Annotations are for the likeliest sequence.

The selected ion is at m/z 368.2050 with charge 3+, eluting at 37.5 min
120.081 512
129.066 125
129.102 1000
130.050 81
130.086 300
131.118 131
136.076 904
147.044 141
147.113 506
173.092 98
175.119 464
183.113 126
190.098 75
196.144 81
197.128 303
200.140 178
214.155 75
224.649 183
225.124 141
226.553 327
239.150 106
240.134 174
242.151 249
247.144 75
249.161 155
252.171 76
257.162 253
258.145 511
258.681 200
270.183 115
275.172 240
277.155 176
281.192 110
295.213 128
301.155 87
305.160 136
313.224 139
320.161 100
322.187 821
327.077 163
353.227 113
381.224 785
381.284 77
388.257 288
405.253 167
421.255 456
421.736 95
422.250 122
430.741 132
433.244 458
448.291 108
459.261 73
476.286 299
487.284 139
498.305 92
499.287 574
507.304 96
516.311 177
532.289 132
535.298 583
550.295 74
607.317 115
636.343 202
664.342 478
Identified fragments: 175.119 is y1, 322.187 is y2, 421.255 is y3, 550.295 is y4, 607.317 is y5, 430.741 is y7++, 487.284 is y8++, 277.155 is b5++, 305.160 is y2-NH3, 532.289 is y4-H2O, 421.736 is y7-H2O++, 225.124 is b2-H2O, 381.224 is b3-H2O, 240.134 is b4-NH3++, 535.298 is b5-H2O, 664.342 is b6-H2O, 120.081 is imm. F
Match: ELRPGEVFR
Assignment confidence: 0.99
Modified residues: none | Formula: C49H79N15O14 | Matched intensity: 35% | Backbone bonds with an ion: 7 of 8 | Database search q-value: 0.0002 | Protein's organism: Fervidobacterium pennivorans
Probably mixed in: AKLYLQIQK, 3+, precursor 368.90. Ions: 147.113 is y1, 200.140 is b2, 275.172 is y2, 313.224 is b3, 388.257 is y3, 476.286 is b4, 516.311 is y4

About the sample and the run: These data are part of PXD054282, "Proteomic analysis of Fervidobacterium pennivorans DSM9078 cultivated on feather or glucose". The analysed material came from Fervidobacterium pennivorans DSM 9078. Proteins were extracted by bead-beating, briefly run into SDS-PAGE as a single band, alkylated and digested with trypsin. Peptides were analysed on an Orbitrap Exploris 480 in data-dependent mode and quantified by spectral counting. The sample: strain: DSM 9078; genome: CP003260. Digestion enzyme: trypsin. Recorded on Orbitrap Exploris 480.